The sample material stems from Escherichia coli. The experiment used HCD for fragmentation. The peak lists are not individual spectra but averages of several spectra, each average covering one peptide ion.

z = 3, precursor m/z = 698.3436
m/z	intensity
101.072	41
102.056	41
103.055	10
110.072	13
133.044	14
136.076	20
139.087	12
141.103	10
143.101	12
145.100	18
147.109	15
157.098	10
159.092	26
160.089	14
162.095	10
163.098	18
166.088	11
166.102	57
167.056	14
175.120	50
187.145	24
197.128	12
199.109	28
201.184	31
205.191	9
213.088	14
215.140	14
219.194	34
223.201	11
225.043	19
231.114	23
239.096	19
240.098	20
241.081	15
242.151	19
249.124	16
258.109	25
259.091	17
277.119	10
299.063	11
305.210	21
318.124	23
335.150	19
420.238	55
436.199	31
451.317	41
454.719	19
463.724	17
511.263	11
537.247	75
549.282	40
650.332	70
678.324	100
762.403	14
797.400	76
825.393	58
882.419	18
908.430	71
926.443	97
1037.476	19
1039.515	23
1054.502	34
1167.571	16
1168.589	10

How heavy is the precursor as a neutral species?
Using (m/z − 1.00728) × 3, the mass is 2092.009 Da.

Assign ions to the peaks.
101.072 -> imm Q, 102.056 -> imm E, 133.044 -> imm C(cam), 175.120 -> y1, 187.145 -> internal TL-CO, 197.128 -> internal TL-H2O, 215.140 -> internal TL, 231.114 -> internal FT-H2O, 240.098 -> internal QE-H2O, 241.081 -> internal EE-H2O, 242.151 -> internal LQ, 249.124 -> internal FT, 258.109 -> internal QE, 259.091 -> internal EE, 277.119 -> internal EF, 305.210 -> intact tag, 318.124 -> y2-NH3, 335.150 -> y2, 420.238 -> b1, 436.199 -> y3, 454.719 -> y7-H2O(2+), 463.724 -> y7(2+), 537.247 -> y4, 549.282 -> b2, 650.332 -> y5, 678.324 -> b3, 797.400 -> y6, 825.393 -> b4, 908.430 -> b5-H2O, 926.443 -> b5, 1037.476 -> y8-NH3, 1039.515 -> b6, 1054.502 -> y8, 1167.571 -> b7, 1168.589 -> b7 13C

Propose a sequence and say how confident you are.
[+304.2054]-DEEFTLQEFLTTC[+57.0215]R
Probability correct: 99%